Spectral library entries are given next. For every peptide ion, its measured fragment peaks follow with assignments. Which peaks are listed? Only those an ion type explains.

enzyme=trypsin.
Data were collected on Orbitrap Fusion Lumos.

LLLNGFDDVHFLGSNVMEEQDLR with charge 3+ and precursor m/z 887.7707
110.071 17 Imm-H
120.080 6 Imm-F
175.118 14 y1
199.180 100 a2
227.175 62 b2
228.133 10 int. LN
237.135 5 int. VH
257.141 5 y4-H2O^2
288.203 64 y2
319.139 6 int. NGF
384.203 5 int. VHF
531.282 12 y4
660.329 20 y5
789.375 28 y6
920.411 49 y7
1019.487 12 y8
1220.561 7 y10
1260.560 6 y11-NH3
1277.576 80 y11
1390.652 59 y12
1537.738 30 y13
1674.792 24 y14
2207.996 15 y19
2322.056 20 y20
2435.129 17 y21
Estimated confidence: 0.99